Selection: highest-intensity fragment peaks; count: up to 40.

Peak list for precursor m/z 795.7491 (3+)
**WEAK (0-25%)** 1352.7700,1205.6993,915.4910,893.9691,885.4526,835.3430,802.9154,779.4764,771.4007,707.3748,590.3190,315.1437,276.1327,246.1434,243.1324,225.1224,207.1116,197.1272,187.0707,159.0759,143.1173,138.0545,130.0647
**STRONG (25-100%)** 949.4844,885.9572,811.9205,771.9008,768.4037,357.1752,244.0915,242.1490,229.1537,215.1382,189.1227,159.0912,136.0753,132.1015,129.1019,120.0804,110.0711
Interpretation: IQDPKGNRIAQWQSFQLEGGL
Estimated confidence: 90%
Chemical formula: C106H165N31O32
Explained intensity: 57%
Bonds covered: 9 of 20
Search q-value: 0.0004
From protein: Alpha-2-macroglobulin (A2M, P01023)
Measured neutral mass: 2384.225 Da
Labelled peaks: Imm-F at 120.0804, y1 at 132.1015, int EG-CO at 159.0759, Imm-W at 159.0912, int EG at 187.0707, y2 at 189.1227, int LE-CO at 215.1382, b2-NH3 at 225.1224, b2 at 242.1490, int LE at 243.1324, int QD at 244.0915, y3 at 246.1434, int FQ at 276.1327, int QW at 315.1437, b3 at 357.1752, b13^2 at 768.4037, b14-H2O^2 at 802.9154, b14^2 at 811.9205, b15^2 at 885.4526, b15^2+i at 885.9572, b16^2 at 949.4844

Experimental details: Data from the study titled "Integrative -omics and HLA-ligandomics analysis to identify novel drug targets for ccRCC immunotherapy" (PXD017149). The sample analysed here came from Homo sapiens. Proteolytic digestion was not part of the sample preparation. Acquisition: HCD on LTQ Orbitrap.